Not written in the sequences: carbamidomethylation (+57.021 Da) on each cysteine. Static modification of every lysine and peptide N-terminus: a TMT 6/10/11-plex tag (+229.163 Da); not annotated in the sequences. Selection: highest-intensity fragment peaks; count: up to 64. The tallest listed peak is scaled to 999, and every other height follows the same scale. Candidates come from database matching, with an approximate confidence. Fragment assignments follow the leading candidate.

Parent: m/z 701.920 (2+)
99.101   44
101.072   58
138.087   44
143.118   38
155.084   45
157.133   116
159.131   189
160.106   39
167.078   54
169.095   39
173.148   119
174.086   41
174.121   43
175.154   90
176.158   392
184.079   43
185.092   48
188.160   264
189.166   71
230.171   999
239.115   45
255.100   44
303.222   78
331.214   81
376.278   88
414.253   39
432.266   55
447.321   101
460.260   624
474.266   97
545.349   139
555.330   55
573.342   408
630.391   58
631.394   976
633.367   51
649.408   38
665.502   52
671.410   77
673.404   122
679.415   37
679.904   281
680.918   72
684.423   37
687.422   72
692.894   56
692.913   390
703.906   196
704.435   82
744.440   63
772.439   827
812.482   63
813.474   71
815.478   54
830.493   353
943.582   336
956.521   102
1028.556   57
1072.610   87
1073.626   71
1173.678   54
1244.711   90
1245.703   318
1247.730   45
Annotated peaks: {"376.278": "y1", "447.321": "y2", "631.394": "y4", "830.493": "y6", "943.582": "y7", "1072.610": "y8", "331.214": "b1", "460.260": "b2", "573.342": "b3", "772.439": "b5", "956.521": "b7", "684.423": "y5-H2O", "812.482": "y6-H2O", "813.474": "y6-NH3", "555.330": "b3-H2O", "303.222": "a1", "432.266": "a2", "545.349": "a3", "744.440": "a5", "692.913": "prec-H2O^2", "169.095": "internal AP", "185.092": "internal PS", "101.072": "Q immonium", "230.171": "whole tag"}
Leading candidate: TELQAPSAK
Assignment confidence: 99%
Modified residues: only the fixed ones | Cleavages seen: 6 of 8 | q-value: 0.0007 | Neutral mass: 1401.825 Da

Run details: Experimental condition: organism: Haematococcus pluvialis; material: extracellular vesicles from culture medium; treatment: high light (350 µmol/m2/s) and sodium acetate (45 mM) stress; extract: exosome protein extraction kit, tryptic peptides; method: TMT labelling, HPLC fractionation, LC-MS/MS. Enzymatic digestion was performed using trypsin.